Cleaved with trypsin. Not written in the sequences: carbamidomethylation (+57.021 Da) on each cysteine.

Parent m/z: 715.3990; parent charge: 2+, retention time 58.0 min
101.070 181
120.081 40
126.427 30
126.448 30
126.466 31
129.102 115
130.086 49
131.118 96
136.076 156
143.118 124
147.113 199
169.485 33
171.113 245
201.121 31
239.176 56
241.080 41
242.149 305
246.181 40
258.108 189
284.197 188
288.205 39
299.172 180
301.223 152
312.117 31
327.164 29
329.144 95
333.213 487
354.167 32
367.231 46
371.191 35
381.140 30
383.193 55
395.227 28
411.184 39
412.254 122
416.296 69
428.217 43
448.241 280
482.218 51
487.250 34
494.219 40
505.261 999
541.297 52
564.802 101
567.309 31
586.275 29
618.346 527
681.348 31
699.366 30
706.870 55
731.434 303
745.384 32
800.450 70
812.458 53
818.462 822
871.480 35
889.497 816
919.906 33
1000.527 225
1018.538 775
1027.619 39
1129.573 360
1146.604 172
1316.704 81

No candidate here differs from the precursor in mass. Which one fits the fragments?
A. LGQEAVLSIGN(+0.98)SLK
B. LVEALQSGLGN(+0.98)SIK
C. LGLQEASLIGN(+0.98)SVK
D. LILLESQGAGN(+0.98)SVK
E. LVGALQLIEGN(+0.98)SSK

The answer is C, LGLQEASLIGN(+0.98)SVK. The matched b and y ions number 5 for A, 2 for B, 18 for C, 6 for D and 2 for E.

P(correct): 99%
Annotated peaks:
  101.070 immonium Q
  129.102 y1-H2O
  130.086 y1-NH3
  143.118 a2
  147.113 y1
  171.113 b2
  201.121 int. SL
  242.149 int. LQ
  246.181 y2
  258.108 int. QE
  284.197 b3
  299.172 int. GLQ
  329.144 int. QEA
  333.213 y3
  371.191 int. LQE
  395.227 b4-NH3
  412.254 b4
  428.217 int. GLQE
  448.241 y4
  487.250 y5-H2O
  505.261 y5
  541.297 b5
  564.802 y11-H2O++
  618.346 y6
  699.366 b7
  731.434 y7
  800.450 y8-H2O
  812.458 b8
  818.462 y8
  871.480 y9-H2O
  889.497 y9
  1000.527 y10-H2O
  1018.538 y10
  1129.573 y11-NH3
  1146.604 y11
  1316.704 y13